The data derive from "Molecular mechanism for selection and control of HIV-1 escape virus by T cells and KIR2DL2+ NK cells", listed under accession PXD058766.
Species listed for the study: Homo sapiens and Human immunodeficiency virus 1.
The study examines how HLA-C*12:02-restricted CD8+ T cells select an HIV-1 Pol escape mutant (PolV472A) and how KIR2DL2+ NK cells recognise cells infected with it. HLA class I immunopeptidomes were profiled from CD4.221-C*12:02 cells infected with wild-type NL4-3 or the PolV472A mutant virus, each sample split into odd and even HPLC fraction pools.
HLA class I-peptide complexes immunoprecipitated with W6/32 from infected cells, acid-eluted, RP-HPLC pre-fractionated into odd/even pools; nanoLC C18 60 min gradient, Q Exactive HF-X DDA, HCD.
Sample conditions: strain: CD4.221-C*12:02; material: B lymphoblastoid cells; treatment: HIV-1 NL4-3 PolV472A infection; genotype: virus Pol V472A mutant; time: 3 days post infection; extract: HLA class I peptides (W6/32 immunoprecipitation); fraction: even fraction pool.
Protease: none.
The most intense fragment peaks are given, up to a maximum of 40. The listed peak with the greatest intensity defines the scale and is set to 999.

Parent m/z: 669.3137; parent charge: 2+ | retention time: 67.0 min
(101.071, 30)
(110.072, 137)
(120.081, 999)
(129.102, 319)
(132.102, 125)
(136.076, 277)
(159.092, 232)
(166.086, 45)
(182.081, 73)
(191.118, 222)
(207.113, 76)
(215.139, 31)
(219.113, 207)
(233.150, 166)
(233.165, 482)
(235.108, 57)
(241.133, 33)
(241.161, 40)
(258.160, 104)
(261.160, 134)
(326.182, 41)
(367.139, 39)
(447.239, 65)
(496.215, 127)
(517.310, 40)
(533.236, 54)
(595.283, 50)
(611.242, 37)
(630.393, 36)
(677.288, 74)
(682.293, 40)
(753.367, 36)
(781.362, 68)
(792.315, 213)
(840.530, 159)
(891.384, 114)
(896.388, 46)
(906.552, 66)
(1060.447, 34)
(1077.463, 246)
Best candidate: FIWVDGSHVDY
Match probability: 0.99
Formula: C64H84N14O18 | Monoisotopic mass: 1336.6088 Da | Precursor mass error: +3.0 ppm
Marked peaks:
(101.071, 30) = unknown
(110.072, 137) = imm H
(120.081, 999) = imm F
(129.102, 319) = unknown
(132.102, 125) = unknown
(136.076, 277) = imm Y
(159.092, 232) = imm W
(166.086, 45) = unknown
(182.081, 73) = y1
(191.118, 222) = unknown
(207.113, 76) = unknown
(215.139, 31) = unknown
(219.113, 207) = unknown
(233.150, 166) = unknown
(233.165, 482) = a2
(235.108, 57) = unknown
(241.133, 33) = unknown
(241.161, 40) = unknown
(258.160, 104) = unknown
(261.160, 134) = b2
(326.182, 41) = unknown
(367.139, 39) = unknown
(447.239, 65) = b3
(496.215, 127) = unknown
(517.310, 40) = unknown
(533.236, 54) = y4
(595.283, 50) = unknown
(611.242, 37) = unknown
(630.393, 36) = unknown
(677.288, 74) = y6
(682.293, 40) = unknown
(753.367, 36) = unknown
(781.362, 68) = unknown
(792.315, 213) = y7
(840.530, 159) = unknown
(891.384, 114) = y8
(896.388, 46) = unknown
(906.552, 66) = unknown
(1060.447, 34) = unknown
(1077.463, 246) = y9